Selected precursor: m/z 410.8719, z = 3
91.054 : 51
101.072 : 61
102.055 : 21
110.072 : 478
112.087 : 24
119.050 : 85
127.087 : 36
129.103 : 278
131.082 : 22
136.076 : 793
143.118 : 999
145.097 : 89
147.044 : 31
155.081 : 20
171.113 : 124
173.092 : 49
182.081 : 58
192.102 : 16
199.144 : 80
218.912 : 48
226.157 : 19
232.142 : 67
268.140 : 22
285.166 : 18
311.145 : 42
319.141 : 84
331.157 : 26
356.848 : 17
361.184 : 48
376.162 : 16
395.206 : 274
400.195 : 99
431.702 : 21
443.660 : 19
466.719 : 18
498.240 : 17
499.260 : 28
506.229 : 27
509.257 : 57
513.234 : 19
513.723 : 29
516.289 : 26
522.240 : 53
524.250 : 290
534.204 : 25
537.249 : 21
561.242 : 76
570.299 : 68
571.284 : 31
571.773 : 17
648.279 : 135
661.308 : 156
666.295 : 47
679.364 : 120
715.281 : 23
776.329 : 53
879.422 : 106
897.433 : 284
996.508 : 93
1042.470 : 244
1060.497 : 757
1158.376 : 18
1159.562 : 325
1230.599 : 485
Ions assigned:
mz,ion
182.081,y1+ +Y
395.206,y3+ +GR
524.250,y4+ +E
661.308,y5+ +H
331.157,y5++
776.329,y6+ +D
466.719,y7++ +R
1060.497,y8+ +Q
1159.562,y9+ +V
171.113,b2+ +AV
570.299,b5+ +QRD
506.229,y4-H2O+
1042.470,y8-H2O+
522.240,y8-NH3++
571.284,y9-H2O++
571.773,y9-NH3++
143.118,a2+
1230.599,precursor+
285.166,int. QR
400.195,int. QRD
499.260,int. VQRD
101.072,imm(Q)
102.055,imm(E)
110.072,imm(H)
112.087,imm(R-NH3)
136.076,imm(Y)
Matches:
1. AVQRDHEGRY, 0.99
Mods: none
Formula: C51H79N19O17
Calculated monoisotopic mass: 1229.5901 Da
Precursor error: +3.0 ppm
Share of listed intensity explained: 71%
Cleavages seen: 8 of 9
From protein: Calpain-7 (CAPN7, Q9Y6W3)

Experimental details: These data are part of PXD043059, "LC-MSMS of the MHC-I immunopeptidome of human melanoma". Organism: Homo sapiens. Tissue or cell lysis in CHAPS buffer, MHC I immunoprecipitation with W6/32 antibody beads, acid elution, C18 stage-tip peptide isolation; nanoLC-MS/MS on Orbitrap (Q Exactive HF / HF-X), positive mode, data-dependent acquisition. Experimental condition: extract: MHC class I immunoprecipitated peptides. A protease was not used on the sample before the peptides were measured.